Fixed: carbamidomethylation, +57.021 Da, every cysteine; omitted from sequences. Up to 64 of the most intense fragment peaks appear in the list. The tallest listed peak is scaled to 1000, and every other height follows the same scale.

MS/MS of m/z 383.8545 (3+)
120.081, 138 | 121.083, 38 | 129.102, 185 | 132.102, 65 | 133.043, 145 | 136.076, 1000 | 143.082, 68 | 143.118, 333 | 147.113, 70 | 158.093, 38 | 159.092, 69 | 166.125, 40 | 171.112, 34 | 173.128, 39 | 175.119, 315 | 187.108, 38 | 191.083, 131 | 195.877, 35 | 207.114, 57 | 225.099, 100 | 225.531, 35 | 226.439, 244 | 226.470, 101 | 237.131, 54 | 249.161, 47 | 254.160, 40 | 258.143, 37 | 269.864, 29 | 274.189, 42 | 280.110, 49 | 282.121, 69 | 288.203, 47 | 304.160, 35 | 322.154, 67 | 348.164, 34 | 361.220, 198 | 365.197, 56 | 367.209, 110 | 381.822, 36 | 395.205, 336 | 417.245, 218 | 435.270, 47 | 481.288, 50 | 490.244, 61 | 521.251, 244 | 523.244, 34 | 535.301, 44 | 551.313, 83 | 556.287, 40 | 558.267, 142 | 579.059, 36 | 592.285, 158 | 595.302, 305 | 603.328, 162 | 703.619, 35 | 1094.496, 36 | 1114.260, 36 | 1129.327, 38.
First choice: HSGLYACSVR (confident, 99%)
Mods: only the fixed ones | Theoretical neutral mass: 1148.5397 Da | Explained intensity: 52% | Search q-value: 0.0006 | Observed mass: 1148.542 Da
Marked peaks: 133.043 is imm. C(cam) | 136.076 is imm. Y | 143.118 is internal GL-CO | 158.093 is y1-NH3 | 171.112 is internal GL | 175.119 is y1 | 187.108 is internal SV | 225.099 is b2 | 258.143 is internal SGL | 274.189 is y2 | 282.121 is b3 | 361.220 is y3 | 367.209 is a4 | 395.205 is b4 | 521.251 is y4 | 558.267 is b5 | 592.285 is y5

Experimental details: This sample is of Homo sapiens origin. Conditions of this sample: material: decellularized placental extracellular matrix. The peptides come from proteins digested with trypsin. Acquisition was done on Orbitrap Exploris 480.